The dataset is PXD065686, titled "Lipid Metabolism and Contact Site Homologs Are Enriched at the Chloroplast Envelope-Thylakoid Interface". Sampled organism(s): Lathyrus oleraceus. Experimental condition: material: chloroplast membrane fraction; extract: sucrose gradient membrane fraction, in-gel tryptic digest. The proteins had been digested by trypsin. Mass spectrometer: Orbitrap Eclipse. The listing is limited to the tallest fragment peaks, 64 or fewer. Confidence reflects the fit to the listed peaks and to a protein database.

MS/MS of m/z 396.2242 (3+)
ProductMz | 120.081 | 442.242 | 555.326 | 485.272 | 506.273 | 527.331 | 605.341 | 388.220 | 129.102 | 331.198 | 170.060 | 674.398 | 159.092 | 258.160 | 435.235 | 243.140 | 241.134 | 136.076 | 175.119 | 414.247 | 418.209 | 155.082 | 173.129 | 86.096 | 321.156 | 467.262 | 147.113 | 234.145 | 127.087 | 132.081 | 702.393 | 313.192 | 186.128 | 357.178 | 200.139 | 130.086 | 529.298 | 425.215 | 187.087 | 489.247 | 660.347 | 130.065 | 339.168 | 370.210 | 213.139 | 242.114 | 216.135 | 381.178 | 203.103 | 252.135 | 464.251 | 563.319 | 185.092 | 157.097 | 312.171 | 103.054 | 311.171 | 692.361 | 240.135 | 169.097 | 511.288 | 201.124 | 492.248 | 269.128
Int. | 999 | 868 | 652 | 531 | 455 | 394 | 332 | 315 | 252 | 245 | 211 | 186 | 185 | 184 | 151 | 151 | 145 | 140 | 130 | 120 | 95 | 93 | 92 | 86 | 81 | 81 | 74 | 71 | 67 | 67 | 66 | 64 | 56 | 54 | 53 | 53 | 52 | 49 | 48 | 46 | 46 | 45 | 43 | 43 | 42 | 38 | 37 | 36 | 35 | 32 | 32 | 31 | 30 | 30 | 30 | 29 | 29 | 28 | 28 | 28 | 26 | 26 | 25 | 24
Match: RVGELFPGPSK [confident]
Chemical formula: C54H87N15O15
Mass error: +0.1 ppm
Backbone bonds with an ion: 7 of 10
Taxon: Pisum sativum
Measured neutral mass: 1185.651 Da
Fragment matches: L/I immonium at 86.096; b(2)-NH3^2 at 120.081; int(PG-CO) at 127.087; y(1)-H2O at 129.102; y(1)-NH3 at 130.086; y(1) at 147.113; int(PG) at 155.082; y(3)-H2O^2 at 157.097; int(PS) at 185.092; y(2)-H2O at 216.135; y(2) at 234.145; int(GPS) at 242.114; y(5)^2 at 243.140; int(PGP) at 252.135; y(3) at 331.198; int(PGPS) at 339.168; y(4)-H2O at 370.210; y(4) at 388.220; a(4) at 414.247; b(4)-NH3 at 425.215; b(4) at 442.242; y(5)-H2O at 467.262; y(5) at 485.272; a(5) at 527.331; b(5) at 555.326; a(6) at 674.398; b(6) at 702.393